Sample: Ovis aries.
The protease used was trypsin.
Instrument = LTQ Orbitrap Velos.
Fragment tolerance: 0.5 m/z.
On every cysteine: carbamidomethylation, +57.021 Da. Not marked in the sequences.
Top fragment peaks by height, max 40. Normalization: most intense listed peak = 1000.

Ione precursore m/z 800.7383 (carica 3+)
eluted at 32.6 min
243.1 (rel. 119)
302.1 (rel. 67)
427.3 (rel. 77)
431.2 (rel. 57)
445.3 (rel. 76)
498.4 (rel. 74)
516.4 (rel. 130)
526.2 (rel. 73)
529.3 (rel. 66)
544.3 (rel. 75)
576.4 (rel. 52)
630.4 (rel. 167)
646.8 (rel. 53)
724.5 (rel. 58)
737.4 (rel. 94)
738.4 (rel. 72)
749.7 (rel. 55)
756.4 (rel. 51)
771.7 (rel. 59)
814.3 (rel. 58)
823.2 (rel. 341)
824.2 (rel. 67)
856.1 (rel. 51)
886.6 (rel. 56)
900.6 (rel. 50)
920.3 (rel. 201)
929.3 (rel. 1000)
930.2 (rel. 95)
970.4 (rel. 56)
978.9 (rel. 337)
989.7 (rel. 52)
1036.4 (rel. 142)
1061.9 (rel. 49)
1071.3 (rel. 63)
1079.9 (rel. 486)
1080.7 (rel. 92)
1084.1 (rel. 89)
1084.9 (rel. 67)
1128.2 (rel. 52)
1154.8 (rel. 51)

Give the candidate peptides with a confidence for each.
LESDVPDLREIGSSGSKTSAHSK
Certainty: 0.99

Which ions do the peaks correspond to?
929.3 = y18(2+), 1079.9 = y21(2+), 823.2 = y16(2+), 978.9 = y19(2+), 920.3 = y18-18(2+), 630.4 = y6, 1036.4 = y20(2+), 243.1 = b2, 1084.1 = b21(2+), 427.3 = b4-18, 445.3 = b4, 544.3 = b5, 526.2 = b5-18, 529.3 = y5, 756.4 = b7

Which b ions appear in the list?
b2, b4, b5, b7 and b21.